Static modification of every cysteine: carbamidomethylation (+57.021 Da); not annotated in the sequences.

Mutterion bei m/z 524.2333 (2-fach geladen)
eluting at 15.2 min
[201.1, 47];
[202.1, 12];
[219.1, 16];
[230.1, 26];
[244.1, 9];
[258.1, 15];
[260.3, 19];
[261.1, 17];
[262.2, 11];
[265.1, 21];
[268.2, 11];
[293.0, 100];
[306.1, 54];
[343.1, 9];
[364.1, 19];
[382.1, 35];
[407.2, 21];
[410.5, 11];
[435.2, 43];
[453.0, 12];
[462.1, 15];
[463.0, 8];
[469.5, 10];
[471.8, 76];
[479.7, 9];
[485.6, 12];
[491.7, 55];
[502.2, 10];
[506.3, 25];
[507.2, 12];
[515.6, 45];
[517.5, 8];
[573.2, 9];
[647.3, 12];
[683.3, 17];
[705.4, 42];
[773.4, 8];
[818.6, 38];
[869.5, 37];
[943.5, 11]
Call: NDLDQAEDK
Confidence: almost certain, 98%
Modified residues: none; Formula: C41H66N12O20; Theoretical neutral mass: 1046.4516 Da; Share of listed intensity explained: 20%; Bond coverage: 3 of 8; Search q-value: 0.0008; Residues whose order the peaks leave open: N1-D2, D4-Q5, A6-K9
Peak assignments:
- 515.6: parent-H2O²⁺
- 705.4: y6
- 818.6: y7
- 230.1: b2
- 462.1: y4
- 244.1: y2-H2O
- 573.2: y5-NH3
- 343.1: b3

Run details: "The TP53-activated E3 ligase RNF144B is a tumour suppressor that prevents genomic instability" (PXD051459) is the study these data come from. The sample analysed here came from Mus musculus. Recorded for this sample: material: oncogene-expressing (E1A, HRas G12V) mouse embryonic fibroblasts; genotype: Rnf144b knockdown (shRNA); medium: DMEM with 10% FBS. The enzyme used for digestion was trypsin. Spectra were recorded on Orbitrap Eclipse using HCD fragmentation. Low-resolution MS/MS; allow 0.5 m/z on fragment masses.